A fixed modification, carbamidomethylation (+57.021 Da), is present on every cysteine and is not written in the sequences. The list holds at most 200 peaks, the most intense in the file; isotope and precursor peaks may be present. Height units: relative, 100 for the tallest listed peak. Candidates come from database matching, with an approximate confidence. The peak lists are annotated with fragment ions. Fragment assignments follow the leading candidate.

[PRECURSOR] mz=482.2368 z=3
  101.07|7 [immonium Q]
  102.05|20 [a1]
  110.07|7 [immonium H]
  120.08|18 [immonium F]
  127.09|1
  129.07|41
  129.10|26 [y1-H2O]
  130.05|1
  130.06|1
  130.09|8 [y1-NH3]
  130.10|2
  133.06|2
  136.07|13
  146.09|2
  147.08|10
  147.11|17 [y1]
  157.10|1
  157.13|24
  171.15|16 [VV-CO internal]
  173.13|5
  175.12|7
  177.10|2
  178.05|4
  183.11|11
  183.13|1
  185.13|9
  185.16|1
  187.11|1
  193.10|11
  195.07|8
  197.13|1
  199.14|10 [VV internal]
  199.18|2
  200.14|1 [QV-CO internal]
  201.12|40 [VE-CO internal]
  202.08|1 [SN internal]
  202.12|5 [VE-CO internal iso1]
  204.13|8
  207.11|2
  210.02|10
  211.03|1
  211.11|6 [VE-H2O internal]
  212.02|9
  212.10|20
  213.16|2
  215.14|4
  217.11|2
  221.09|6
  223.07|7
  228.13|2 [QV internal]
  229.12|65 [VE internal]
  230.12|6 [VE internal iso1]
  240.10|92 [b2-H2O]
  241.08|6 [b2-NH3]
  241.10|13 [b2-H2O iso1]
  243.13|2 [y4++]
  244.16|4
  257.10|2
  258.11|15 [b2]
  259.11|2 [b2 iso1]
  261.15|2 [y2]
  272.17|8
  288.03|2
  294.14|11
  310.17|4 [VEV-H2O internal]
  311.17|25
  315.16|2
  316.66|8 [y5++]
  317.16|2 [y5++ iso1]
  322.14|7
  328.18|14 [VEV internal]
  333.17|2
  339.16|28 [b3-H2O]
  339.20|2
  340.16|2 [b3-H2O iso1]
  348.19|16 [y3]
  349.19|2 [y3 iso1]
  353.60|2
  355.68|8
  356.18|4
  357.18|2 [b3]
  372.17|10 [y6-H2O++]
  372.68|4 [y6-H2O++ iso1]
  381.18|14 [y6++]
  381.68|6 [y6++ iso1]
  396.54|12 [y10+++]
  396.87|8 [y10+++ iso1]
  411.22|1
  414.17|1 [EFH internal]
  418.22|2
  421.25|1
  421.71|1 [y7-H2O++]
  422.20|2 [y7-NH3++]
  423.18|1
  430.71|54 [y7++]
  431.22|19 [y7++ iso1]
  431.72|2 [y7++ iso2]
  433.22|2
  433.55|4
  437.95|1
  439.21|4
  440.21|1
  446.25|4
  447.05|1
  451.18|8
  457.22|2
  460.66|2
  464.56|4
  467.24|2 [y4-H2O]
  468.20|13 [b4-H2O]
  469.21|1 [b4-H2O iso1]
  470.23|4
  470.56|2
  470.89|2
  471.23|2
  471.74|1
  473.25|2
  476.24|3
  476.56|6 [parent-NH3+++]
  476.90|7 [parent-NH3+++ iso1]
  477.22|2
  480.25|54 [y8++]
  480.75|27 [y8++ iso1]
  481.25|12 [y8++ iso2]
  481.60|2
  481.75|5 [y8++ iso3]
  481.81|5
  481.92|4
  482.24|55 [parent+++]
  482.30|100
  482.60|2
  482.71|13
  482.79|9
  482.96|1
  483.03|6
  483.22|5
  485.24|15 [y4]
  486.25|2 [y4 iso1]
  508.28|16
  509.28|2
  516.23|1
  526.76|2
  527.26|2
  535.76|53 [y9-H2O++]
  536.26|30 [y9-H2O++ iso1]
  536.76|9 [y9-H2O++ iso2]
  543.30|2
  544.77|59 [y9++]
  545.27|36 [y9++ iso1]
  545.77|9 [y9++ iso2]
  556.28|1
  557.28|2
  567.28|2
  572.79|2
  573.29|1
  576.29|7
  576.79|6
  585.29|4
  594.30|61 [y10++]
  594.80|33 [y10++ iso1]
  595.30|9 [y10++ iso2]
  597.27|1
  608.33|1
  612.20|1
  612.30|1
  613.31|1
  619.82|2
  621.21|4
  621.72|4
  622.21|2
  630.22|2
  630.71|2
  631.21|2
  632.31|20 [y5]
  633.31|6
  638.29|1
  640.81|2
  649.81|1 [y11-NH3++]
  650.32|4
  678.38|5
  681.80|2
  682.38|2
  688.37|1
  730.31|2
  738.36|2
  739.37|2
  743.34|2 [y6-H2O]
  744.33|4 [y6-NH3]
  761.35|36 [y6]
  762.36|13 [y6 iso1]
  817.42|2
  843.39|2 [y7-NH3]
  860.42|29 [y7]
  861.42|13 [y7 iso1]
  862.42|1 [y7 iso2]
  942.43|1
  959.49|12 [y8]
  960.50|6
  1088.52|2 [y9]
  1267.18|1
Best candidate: EQVEVVEFHSNK
Assignment confidence: confident
PTMs: none
Formula: C63H97N17O22
Monoisotopic mass: 1443.6994 Da
Mass error: -7.5 ppm
Matched intensity: 66%
Bond coverage: 10 of 11
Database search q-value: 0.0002
Precursor neutral mass: 1443.689 Da

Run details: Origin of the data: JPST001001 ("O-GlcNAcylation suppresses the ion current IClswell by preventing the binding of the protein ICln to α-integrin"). The sample was prepared from Homo sapiens. The proteins had been digested by trypsin. Acquired on Q Exactive.